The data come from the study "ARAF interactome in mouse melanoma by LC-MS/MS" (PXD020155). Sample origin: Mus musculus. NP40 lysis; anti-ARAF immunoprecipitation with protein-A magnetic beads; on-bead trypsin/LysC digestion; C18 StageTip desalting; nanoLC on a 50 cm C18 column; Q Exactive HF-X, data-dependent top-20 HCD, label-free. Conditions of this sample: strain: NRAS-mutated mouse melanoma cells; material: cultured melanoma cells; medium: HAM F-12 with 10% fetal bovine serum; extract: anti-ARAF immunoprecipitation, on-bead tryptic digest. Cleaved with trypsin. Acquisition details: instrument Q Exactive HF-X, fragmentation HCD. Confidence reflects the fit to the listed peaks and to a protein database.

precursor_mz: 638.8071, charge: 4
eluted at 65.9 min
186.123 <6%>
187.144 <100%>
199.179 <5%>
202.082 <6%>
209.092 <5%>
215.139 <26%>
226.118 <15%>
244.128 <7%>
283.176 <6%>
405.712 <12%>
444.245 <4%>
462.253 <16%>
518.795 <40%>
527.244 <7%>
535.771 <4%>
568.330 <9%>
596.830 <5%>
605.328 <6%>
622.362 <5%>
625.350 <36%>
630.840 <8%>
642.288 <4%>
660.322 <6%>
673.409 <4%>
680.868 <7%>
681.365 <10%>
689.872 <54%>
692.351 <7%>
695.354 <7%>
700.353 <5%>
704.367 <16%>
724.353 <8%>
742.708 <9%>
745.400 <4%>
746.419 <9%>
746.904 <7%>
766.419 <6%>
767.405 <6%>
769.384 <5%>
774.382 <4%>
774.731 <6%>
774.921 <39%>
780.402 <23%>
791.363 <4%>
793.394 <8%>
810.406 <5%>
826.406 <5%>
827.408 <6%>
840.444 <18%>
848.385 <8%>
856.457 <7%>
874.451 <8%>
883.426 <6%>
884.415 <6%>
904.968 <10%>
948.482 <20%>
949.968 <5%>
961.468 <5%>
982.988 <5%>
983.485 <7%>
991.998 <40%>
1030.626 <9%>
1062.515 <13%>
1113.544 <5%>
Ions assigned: y5 (622.362), y7 (810.406), y7++ (405.712), y9++ (535.771), y12++ (724.353), b2 (215.139), y5-NH3 (605.328), y7-NH3 (793.394), y12-CH4SO++ (692.351), b7-CH4SO (700.353), a2 (187.144)
Best match: TIIDM(ox)SSANGVDYVIM(ox)GMPHRGR, probability 0.55
Measured neutral mass: 2551.199 Da